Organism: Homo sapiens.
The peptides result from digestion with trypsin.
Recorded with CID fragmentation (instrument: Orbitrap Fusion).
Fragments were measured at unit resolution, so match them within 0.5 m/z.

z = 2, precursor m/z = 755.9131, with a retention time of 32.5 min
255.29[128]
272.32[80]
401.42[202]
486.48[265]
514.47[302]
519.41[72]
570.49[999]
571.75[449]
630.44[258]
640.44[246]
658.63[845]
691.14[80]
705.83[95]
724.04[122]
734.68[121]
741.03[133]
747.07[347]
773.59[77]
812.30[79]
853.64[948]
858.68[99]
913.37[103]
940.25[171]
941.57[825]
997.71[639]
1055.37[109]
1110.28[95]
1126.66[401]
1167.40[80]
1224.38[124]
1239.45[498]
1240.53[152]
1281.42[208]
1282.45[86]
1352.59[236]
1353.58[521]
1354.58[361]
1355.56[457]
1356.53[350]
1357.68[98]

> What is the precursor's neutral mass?
Multiplying (m/z − 1.00728) by 2 gives a neutral mass of 1509.812 Da.

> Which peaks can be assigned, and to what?
272.32 -> y2+ | 570.49 -> y6+ | 853.64 -> y9+ | 997.71 -> y11+ | 401.42 -> b3+ | 514.47 -> b4+ | 571.75 -> b5+ | 658.63 -> b6+ | 812.30 -> b8+ | 941.57 -> b9+ | 1126.66 -> b12+ | 255.29 -> y2-NH3+ | 640.44 -> b6-H2O+ | 486.48 -> a4+ | 630.44 -> a6+ | 747.07 -> p-H2O++

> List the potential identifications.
{"[TMT6plex]-GGGLGSPGEGGALPR": 0.99}

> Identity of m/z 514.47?
The m/z 514.47 peak is b4+, meaning the first 4 residues (GGGL), charge 1+.

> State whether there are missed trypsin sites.
None were missed.

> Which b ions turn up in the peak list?
b3, b4, b5, b6, b8, b9 and b12.

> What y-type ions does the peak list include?
y2, y6, y9 and y11.